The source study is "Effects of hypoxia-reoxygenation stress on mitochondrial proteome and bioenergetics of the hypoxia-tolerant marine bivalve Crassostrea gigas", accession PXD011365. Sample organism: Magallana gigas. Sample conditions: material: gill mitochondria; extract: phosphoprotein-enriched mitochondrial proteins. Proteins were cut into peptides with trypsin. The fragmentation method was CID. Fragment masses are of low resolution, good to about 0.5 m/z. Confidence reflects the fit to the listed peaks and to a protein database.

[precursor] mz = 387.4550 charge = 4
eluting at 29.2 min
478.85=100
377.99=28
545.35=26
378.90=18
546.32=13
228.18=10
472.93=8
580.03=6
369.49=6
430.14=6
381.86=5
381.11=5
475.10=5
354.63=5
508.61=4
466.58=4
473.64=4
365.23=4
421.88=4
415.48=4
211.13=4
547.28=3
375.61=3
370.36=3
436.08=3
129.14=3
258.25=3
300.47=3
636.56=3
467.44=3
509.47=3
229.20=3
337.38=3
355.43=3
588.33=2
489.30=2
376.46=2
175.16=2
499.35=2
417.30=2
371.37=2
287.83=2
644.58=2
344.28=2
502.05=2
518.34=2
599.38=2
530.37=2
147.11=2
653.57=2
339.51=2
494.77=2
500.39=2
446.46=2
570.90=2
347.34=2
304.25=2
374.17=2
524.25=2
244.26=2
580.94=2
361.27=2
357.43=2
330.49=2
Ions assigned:
ion	m/z
y11-H2O^3+ or y11-NH3^3+	472.93
y11^3+	478.85
b4	545.35
y5	599.38
Likeliest peptide: LKEC(+71.04)C(+57.02)DKPLLEK (confidence 75%)
Neutral mass: 1545.791 Da